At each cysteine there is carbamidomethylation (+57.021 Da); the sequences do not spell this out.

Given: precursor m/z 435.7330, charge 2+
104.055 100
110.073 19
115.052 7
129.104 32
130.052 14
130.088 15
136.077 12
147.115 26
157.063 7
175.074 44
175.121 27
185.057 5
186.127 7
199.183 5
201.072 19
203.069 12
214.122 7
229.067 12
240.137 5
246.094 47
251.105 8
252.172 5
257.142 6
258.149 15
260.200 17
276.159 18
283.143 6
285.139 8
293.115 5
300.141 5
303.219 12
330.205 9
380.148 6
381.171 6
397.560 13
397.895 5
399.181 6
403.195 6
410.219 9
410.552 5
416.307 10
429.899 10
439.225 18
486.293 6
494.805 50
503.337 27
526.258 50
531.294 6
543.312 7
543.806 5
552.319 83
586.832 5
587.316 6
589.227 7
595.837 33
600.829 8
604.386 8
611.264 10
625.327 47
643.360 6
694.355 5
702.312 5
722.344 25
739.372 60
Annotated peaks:
y1 +K 147.115
y2 +L 260.200
b2 +HF 285.139
b3 +N 399.181
b5 +PD 611.264
y1-H2O 129.104
y1-NH3 130.088
b3-H2O 381.171
a2 257.142
immonium H 110.073
Proposed sequence: HFNPDLK, probability 90%
Mods: none
Formula: C40H59N11O11
Explained intensity: 13%
Observed mass: 869.451 Da
Likely co-fragmented peptide: DSDDRLTSLKR (3+, m/z 435.90): y1 175.121, b2 203.069, y2 303.219, y3 416.307, y4 503.337, b5 589.227, y5 604.386, b6 702.312

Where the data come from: Experimental condition: material: bacterial cells; medium: meat simulation medium; time: exponential growth phase. The protease used was trypsin. Acquisition details: instrument Q Exactive HF-X, fragmentation HCD.